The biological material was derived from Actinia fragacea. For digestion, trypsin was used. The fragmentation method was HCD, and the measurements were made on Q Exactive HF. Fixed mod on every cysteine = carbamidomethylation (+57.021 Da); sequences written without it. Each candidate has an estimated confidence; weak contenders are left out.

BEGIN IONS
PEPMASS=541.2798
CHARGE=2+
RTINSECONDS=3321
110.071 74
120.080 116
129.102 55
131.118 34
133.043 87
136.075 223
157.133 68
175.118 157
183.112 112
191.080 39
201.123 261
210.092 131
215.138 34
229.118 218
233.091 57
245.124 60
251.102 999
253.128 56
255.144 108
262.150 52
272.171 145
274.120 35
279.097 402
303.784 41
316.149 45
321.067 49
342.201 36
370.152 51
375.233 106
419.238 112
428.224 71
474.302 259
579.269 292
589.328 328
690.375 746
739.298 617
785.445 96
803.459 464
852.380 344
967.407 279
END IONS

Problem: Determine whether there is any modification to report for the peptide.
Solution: No, there is none to report.

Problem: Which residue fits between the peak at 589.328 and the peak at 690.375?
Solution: With a residue mass of 101.048, threonine (T) matches the gap of 101.047.

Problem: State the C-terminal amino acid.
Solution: Arginine, symbol R.

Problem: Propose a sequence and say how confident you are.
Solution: DYLTDVISR (secure, 99%)

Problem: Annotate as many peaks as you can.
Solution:
imm(Y): 136.075
y1: 175.118
int IS-H2O: 183.112
int IS: 201.123
int LT: 215.138
y2-NH3: 245.124
a2: 251.102
y2: 262.150
b2: 279.097
int TDV: 316.149
y3: 375.233
y4: 474.302
y5: 589.328
y6: 690.375
y7-H2O: 785.445
y7: 803.459

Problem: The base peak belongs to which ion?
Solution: What appears at m/z 251.102 is a2, namely the first 2 residues (DY), charge 1+, minus CO.

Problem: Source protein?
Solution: N-acetylglucosamine-6-sulfatase-like (LOC116287356, A0A6P8H2R4, Actinia tenebrosa), residues 181 to 189.

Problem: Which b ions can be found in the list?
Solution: b2.

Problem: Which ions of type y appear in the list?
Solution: y1, y2, y3, y4, y5, y6 and y7.